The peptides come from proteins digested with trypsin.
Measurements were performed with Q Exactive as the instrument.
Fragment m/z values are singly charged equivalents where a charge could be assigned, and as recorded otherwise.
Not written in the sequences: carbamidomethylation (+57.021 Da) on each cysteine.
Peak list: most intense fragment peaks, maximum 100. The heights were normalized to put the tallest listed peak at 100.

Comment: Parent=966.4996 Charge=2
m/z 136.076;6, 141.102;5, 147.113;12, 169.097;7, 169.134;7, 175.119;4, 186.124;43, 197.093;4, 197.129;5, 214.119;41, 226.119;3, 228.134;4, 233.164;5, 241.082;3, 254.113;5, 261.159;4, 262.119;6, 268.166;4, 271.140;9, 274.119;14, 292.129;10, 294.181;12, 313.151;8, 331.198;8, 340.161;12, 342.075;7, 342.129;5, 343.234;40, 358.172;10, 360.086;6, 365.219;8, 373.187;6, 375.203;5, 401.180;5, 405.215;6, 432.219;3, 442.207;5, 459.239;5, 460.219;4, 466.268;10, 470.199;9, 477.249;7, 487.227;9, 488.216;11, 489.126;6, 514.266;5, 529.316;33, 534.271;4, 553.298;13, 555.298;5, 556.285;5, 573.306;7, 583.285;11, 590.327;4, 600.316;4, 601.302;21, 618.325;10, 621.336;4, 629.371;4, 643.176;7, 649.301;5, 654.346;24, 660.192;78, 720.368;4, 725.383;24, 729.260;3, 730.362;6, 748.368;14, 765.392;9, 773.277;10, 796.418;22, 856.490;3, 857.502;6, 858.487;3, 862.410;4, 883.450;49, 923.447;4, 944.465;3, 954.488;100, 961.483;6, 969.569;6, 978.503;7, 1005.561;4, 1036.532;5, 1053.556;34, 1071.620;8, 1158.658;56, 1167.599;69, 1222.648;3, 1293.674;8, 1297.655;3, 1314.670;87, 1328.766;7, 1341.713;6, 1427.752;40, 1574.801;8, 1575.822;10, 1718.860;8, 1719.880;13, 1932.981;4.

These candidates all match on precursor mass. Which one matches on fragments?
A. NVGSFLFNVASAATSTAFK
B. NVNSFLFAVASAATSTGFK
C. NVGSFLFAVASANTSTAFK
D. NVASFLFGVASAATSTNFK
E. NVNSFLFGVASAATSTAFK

A, NVGSFLFNVASAATSTAFK. Series b and y, matched ions: 21 for A, 4 for B, 16 for C, 4 for D and 14 for E.

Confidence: 0.99
Ions assigned: y10 = 954.488, y13 = 1314.670, y12 = 1167.599, y9 = 883.450, a2 = 186.124, b2 = 214.119, y14 = 1427.752, y11 = 1053.556, y7 = 725.383, y6 = 654.346, y8 = 796.418, b6-NH3 = 601.302, b7-NH3 = 748.368, int. GSF-H2O = 274.119, y5 = 553.298, b4-H2O = 340.161, y1 = 147.113, y2 = 294.181, b5-NH3 = 488.216, int. GSF = 292.129, y4 = 466.268, b4 = 358.172, b6 = 618.325, b7 = 765.392, b3 = 271.140, b5-H2O = 487.227, y17 = 1718.860, y3 = 365.219, b9 = 978.503, int. GSFL = 405.215, b9-NH3 = 961.483, int. FN = 262.119, b3-NH3 = 254.113, int. LFN = 375.203, y11-NH3 = 1036.532, int. FL-CO = 233.164, int. FL = 261.159, b6-H2O = 600.316, a6 = 590.327, b8-NH3 = 862.410, b2-NH3 = 197.093